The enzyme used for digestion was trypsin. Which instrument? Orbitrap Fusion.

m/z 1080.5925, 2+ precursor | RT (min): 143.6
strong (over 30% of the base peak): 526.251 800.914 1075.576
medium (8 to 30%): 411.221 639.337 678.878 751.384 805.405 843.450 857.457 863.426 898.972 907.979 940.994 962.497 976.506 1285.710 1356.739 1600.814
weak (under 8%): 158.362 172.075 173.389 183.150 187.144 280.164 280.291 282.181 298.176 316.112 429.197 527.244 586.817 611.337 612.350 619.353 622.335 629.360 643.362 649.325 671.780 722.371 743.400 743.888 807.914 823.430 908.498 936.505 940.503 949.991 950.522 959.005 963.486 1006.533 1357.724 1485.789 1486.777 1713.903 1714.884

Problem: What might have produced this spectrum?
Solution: VPTAHLEDVLPLAEDITTIL - very high

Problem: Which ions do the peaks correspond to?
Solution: b10 = 1075.58 | b15++ = 800.91 | int PLAED = 526.25 | b9 = 962.50 | int PLAEDI = 639.34 | b8 = 863.43 | b16++ = 857.46 | b12 = 1285.71 | b13++ = 678.88 | b17++ = 907.98 | b15 = 1600.81 | b13 = 1356.74 | b17-H2O++ = 898.97 | int PLAE = 411.22 | b11++ = 586.82 | b12++ = 643.36 | b16 = 1713.90 | b3 = 298.18 | int AED = 316.11 | int PLA = 282.18 | b14++ = 743.40 | b6 = 619.35 | b14 = 1485.79 | int PTAHLE = 649.33 | b3-H2O = 280.16 | int LAED = 429.20

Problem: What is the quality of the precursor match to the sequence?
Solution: Error -1.0 ppm vs. calculated m/z 1080.5936.

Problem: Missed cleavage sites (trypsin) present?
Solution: Missed sites: 0.

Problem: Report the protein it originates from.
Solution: Vitamin D-binding protein (GC, Q3MHN5, Bos taurus), residues 243 to 262.

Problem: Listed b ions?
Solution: b3, b6, b8, b9, b10, b11, b12, b13, b14, b15, b16 and b17.